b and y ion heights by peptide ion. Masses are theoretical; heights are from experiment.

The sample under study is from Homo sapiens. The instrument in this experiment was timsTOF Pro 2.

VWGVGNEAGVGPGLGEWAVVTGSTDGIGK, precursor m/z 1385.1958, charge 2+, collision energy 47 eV
813.39  999 [b(8)]
835.42  771 [y(9)]
734.37  736 [y(8)]
934.48  421 [y(10)]
969.48  228 [b(10)]
870.41  193 [b(9)]
1026.50  175 [b(11)]

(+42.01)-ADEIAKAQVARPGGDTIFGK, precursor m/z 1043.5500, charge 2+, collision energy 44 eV
1217.66  999 [y(12)]
358.12  916 [b(3)]
869.44  916 [b(8)]
1195.64  791 [b(11)]
1416.76  791 [y(14)]
464.29  728 [y(4)]
968.50  728 [b(9)]
1345.72  666 [y(13)]
542.25  541 [b(5)]
565.33  500 [y(5)]
1047.56  458 [y(10)]
891.46  437 [y(9)]

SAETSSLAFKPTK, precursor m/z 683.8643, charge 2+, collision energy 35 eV
345.21  999 [y(3)]
676.31  897 [b(7)]
389.17  887 [b(4)]
1079.61  622 [y(10)]
691.41  530 [y(6)]
473.31  489 [y(4)]
1208.65  489 [y(11)]
747.35  438 [b(8)]
620.38  428 [y(5)]
804.50  418 [y(7)]
1220.62  418 [b(12)]
978.56  224 [y(9)]
891.53  112 [y(8)]